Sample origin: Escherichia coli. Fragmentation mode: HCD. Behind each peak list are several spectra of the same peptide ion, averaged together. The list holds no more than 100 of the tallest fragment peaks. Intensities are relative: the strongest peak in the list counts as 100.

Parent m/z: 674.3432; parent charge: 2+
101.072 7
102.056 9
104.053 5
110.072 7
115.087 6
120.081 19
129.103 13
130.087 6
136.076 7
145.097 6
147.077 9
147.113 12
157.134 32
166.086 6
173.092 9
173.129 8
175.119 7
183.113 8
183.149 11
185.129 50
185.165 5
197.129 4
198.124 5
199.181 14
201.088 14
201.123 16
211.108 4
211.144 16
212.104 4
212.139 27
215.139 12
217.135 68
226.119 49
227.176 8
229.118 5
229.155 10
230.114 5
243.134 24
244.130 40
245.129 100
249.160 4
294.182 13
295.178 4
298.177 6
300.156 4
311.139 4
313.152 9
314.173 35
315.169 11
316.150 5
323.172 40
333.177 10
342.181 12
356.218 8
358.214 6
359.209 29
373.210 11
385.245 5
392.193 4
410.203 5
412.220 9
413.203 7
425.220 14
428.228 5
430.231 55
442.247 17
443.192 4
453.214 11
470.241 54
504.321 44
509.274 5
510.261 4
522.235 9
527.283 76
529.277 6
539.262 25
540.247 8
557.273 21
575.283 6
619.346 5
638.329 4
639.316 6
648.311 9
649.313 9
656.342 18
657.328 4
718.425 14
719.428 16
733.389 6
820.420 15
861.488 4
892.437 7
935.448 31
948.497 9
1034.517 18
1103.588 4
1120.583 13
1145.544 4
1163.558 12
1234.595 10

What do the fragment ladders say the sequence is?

Precursor neutral mass is 1346.672 Da (m/z 674.3432, charge state 2+).

From the C-terminus, the y series, with water plus one proton (19.018) as its origin:
y1 147.113: +128.095 = K
y2 294.182: +147.069 = F
y4 504.321: +210.139 = a gap that fits L/I + P (order open)
y5 619.346: +115.025 = D
y6 733.389: +114.043 = N
y7 820.420: +87.031 = S
y8 935.448: +115.028 = D
y9 1034.517: +99.069 = V
y10 1163.558: +129.041 = E
y11 1234.595: +71.037 = A
Last y ion to whole peptide (MH+): 113.08 = L/I

b series from the N-terminal end, starting value H+ (1.007):
b2 185.129: +184.122 = a gap that fits A + L/I (order open)
b3 314.173: +129.044 = E

Result: LAEVDSND<gap 210.139>FK, incomplete where a mass is shown. Each L may be isoleucine.

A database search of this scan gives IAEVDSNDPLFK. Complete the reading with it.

- PL: calculated 210.137, observed 210.139
Whole peptide: calculated 1346.672 Da, measured 1346.672.

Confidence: very high, 99%
Ion assignments:
102.06,immonium E
120.08,immonium F
129.10,y1-H2O
130.09,y1-NH3
147.11,y1
157.13,a2
185.13,b2
294.18,y2
300.16,int(AEV)
314.17,b3
358.21,int(PLF)
504.32,y4
510.26,b5-H2O
619.35,y5
733.39,y6
820.42,y7
935.45,y8
1034.52,y9
1145.54,y10-H2O
1163.56,y10
1234.60,y11